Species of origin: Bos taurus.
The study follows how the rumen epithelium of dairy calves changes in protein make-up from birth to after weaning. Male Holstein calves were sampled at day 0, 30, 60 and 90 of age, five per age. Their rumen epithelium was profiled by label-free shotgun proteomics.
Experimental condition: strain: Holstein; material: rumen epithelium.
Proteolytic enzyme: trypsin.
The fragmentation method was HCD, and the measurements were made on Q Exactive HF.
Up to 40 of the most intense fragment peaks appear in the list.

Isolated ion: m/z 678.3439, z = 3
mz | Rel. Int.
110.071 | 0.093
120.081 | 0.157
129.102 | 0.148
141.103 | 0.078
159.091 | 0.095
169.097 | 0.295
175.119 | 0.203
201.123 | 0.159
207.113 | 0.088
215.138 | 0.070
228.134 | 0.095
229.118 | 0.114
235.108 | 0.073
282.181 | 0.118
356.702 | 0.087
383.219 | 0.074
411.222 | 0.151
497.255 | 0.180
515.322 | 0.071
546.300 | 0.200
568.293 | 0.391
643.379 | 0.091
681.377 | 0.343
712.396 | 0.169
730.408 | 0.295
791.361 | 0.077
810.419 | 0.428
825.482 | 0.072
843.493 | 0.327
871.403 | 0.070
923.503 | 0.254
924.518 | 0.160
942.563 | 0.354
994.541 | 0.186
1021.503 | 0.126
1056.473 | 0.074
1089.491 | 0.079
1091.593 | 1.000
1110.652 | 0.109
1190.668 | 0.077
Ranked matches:
1) VELNISC[Carbamidomethyl]DNLLDKDIGSK [60%]
2) SIIQEVARDYRDQFHR [5%]
3) none of these [35%]
More than one sequence is compatible with the scan.
Peaks accounted for for the leading candidate: {"y1-H2O": 129.102, "a2": 201.123, "b2": 229.118}